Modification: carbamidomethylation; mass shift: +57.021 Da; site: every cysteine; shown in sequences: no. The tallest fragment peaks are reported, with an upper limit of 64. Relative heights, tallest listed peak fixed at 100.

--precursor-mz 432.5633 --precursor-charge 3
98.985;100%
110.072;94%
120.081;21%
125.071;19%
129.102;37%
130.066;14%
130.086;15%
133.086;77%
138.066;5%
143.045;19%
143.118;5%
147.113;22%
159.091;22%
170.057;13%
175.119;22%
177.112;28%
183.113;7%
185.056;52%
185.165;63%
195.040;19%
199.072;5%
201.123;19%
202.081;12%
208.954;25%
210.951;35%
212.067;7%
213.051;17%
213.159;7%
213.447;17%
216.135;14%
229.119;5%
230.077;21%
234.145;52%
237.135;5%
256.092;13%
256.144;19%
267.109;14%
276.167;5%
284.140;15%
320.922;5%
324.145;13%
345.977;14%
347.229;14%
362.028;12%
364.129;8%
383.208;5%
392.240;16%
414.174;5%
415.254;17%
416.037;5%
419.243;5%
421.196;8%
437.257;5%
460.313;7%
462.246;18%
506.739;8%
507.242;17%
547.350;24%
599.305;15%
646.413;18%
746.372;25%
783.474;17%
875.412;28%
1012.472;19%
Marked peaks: 147.113 y1; 234.145 y2; 347.229 y3; 460.313 y4; 547.350 y5; 646.413 y6; 783.474 y7; 392.240 y7^2; 230.077 b2; 129.102 y1-H2O; 130.086 y1-NH3; 216.135 y2-H2O; 212.067 b2-H2O; 213.051 b2-NH3; 202.081 a2; 421.196 internal-PWH; 110.072 H immonium; 159.091 W immonium
Top candidate: DNPWHVSLISK [0.99]
Elemental formula: C59H90N16O17; Bond coverage: 8 of 10; Precursor neutral mass: 1294.668 Da; Order taken from the database: D1-N2, P3-W4

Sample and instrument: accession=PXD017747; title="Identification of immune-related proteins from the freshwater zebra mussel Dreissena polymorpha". organism=Dreissena polymorpha. Digestion of the proteins employed trypsin. Measured on Q Exactive HF.